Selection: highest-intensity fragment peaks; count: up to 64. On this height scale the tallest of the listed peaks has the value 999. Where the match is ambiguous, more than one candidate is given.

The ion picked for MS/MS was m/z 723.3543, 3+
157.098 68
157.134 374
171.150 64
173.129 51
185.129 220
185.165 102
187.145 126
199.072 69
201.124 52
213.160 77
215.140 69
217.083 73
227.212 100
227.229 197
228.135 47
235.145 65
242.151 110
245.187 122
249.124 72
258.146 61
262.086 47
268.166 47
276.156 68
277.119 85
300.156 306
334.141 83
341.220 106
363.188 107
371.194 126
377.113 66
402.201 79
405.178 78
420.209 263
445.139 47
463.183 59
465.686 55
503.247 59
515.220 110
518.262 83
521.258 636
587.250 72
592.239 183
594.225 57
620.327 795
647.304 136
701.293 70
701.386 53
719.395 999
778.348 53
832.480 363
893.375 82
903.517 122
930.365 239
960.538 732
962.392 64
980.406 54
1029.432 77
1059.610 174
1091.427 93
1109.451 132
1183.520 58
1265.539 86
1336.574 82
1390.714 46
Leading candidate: ALDAFEMDSEVGAIVVTGSEK
P(correct): 99%
Modifications: none
Precursor mass error: +2.6 ppm
Bond coverage: 18 of 20
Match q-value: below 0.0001
Source protein: Enoyl-CoA hydratase, mitochondrial (echs1, Q7ZZ04)
Taxon: Danio rerio
Precursor neutral mass: 2167.041 Da
Identified fragments: 157.098 is int VG; 157.134 is a(2); 173.129 is int VT-CO; 185.129 is b(2); 185.165 is int IV-CO; 199.072 is int SE-H2O; 201.124 is int VT; 213.160 is int IV; 217.083 is int SE; 228.135 is int VGA; 242.151 is int GAI; 249.124 is int FE-CO; 258.146 is y(2)-H2O; 276.156 is y(2); 277.119 is int FE; 300.156 is b(3); 334.141 is int DAF; 341.220 is int VGAI; 363.188 is y(3); 371.194 is b(4); 402.201 is y(4)-H2O; 420.209 is y(4); 463.183 is int DAFE; 503.247 is y(5)-H2O; 518.262 is b(5); 521.258 is y(5); 620.327 is y(6); 647.304 is b(6); 701.386 is y(7)-H2O; 719.395 is y(7); 778.348 is b(7); 832.480 is y(8); 893.375 is b(8); 903.517 is y(9); 960.538 is y(10); 962.392 is b(9)-H2O; 980.406 is b(9); 1059.610 is y(11); 1109.451 is b(10); 1265.539 is b(12); 1336.574 is b(13); 1390.714 is y(14)

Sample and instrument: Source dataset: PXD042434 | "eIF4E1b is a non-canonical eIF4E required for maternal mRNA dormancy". Material from Danio rerio was analysed. The proteins were cleaved with trypsin. Which fragmentation method? HCD.